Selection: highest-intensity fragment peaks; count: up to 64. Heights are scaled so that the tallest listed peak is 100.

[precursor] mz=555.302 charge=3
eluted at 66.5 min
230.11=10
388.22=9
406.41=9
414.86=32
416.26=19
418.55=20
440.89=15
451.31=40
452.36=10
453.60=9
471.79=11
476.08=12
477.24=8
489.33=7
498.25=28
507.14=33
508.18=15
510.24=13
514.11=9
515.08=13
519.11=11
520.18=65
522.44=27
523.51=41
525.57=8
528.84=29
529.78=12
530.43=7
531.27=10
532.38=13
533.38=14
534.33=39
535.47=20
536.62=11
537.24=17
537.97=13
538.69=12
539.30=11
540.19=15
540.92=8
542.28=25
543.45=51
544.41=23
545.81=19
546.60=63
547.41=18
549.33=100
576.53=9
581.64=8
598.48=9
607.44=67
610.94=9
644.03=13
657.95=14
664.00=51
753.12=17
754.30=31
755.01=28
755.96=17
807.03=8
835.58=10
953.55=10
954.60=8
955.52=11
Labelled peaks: {"y1": 451.31, "b6++": 507.14, "b2-H2O": 531.27}
Possible peptides:
* [TMTpro]-M[Oxidation]PTPHEAEK[TMTpro] (0.60)

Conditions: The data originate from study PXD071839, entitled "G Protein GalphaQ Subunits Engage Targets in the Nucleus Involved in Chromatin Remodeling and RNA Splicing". organism=Homo sapiens. Recorded for this sample: strain: HEK293A; material: cells; extract: streptavidin pulldown of biotinylated proteins; multiplexed conditions: Galphaq(Q209L)-TurboID, Galphaq(wild type)-TurboID, TurboID-CaaX control. Digestion: trypsin. Recorded with CID fragmentation (instrument: Orbitrap Fusion). The fragment scans are low resolution (about ±0.5 m/z).